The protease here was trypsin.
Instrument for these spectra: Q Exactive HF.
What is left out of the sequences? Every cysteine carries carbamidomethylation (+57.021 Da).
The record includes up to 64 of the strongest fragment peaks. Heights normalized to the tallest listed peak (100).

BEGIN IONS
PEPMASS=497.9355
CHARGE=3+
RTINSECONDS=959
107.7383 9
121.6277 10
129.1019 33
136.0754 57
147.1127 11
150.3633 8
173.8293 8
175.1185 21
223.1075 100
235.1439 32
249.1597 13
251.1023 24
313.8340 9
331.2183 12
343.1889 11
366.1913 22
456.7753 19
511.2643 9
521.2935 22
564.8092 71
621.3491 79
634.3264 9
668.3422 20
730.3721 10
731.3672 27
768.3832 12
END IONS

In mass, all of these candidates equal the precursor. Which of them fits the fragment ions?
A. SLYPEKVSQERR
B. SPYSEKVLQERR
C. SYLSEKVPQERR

Candidate C. Number of matched b and y ions: 3 for A, 2 for B and 8 for C.

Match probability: 99%
Peak labels: 136.0754 imm(Y); 175.1185 y1; 223.1075 a2; 251.1023 b2; 331.2183 y2; 343.1889 y5^2; 456.7753 y7^2; 511.2643 int(PQER); 521.2935 y8^2; 564.8092 y9^2; 621.3491 y10^2; 668.3422 y5-17